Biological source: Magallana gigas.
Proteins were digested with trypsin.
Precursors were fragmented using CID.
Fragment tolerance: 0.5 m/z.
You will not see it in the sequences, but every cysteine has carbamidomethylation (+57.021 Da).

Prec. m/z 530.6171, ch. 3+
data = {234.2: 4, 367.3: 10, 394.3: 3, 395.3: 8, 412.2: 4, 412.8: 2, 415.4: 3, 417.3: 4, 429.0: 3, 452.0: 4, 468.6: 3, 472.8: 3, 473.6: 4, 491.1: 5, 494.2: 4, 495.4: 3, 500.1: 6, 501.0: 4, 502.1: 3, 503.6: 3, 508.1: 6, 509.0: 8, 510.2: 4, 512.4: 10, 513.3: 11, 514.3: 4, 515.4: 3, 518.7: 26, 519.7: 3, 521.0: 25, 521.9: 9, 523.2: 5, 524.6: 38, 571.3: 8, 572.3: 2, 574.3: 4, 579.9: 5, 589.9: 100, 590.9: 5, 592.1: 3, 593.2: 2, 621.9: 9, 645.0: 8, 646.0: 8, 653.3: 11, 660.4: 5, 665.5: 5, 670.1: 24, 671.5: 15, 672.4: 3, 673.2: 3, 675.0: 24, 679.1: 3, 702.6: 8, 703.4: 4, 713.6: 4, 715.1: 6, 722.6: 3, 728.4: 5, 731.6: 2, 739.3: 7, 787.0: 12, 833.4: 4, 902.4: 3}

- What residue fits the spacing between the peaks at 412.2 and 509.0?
  The residue mass of proline (P) is 97.1, which matches the gap of 96.8.

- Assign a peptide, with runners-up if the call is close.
  QLGLPTFYVAHESK (almost certain, 99%)

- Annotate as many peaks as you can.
  500.1 (y4) | 670.1 (y6) | 589.9 (y10^2) | 646.0 (y11^2) | 675.0 (y12^2) | 412.2 (b4) | 509.0 (b5) | 653.3 (y6-17) | 524.6 (precursor-18^3)

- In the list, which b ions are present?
  b4 and b5.

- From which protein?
  Deleted in malignant brain tumors 1 protein (A0A8W8NNA0), residues 1011 to 1024 (shared; other genes: 2).